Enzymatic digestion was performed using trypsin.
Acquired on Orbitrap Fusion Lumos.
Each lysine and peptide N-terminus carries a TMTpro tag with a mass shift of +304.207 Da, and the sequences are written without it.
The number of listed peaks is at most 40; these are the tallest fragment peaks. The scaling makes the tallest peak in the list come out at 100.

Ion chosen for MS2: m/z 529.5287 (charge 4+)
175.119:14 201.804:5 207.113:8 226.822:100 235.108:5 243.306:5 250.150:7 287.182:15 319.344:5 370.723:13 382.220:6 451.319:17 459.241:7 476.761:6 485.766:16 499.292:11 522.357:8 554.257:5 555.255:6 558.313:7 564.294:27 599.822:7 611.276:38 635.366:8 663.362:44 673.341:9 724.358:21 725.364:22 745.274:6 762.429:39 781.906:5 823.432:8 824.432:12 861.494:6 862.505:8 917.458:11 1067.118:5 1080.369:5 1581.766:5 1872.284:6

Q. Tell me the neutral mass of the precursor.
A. Multiplying (m/z − 1.00728) by 4 gives a neutral mass of 2114.086 Da.

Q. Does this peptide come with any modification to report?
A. No reportable modification.

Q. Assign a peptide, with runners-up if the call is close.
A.
#1 GHLQTEVEPFDVHFR | secure

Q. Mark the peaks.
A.
- 175.12: y1
- 459.24: y3
- 558.31: y4
- 673.34: y5
- 917.46: y7
- 499.29: b2
- 250.15: b2(2+)
- 370.72: b4(2+)
- 485.77: b6(2+)
- 599.82: b8(2+)
- 476.76: b6-H2O(2+)

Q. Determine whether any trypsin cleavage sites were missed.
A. It has none.

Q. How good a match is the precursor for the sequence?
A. The m/z should be 529.5290 in theory, so the error is -0.6 ppm.

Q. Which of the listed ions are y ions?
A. y1, y3, y4, y5 and y7.

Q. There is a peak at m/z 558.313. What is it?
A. The peak at m/z 558.313 belongs to y4, i.e. the last 4 residues (VHFR), charge 1+.